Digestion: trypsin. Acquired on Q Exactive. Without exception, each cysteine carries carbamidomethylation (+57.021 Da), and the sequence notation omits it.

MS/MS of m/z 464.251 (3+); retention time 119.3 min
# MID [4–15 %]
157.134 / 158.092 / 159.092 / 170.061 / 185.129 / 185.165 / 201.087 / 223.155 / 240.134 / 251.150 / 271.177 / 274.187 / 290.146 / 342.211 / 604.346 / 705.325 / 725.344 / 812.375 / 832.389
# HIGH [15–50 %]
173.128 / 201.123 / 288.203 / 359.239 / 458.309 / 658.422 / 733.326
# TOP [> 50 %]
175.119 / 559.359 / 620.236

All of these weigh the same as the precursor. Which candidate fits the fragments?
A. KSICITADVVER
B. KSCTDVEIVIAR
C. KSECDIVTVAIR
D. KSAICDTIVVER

Choose C, KSECDIVTVAIR.

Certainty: very high
Assignments:
  559.359 y5+
  175.119 y1+
  620.236 b5+
  733.326 b6+
  359.239 y3+
  173.128 int VT-CO
  288.203 y2+
  458.309 y4+
  201.123 int VT
  658.422 y6+
  185.129 int AI
  832.389 b7+
  705.325 a6+
  158.092 y1-NH3+
  271.177 y2-NH3+
  342.211 y3-NH3+
  157.134 int AI-CO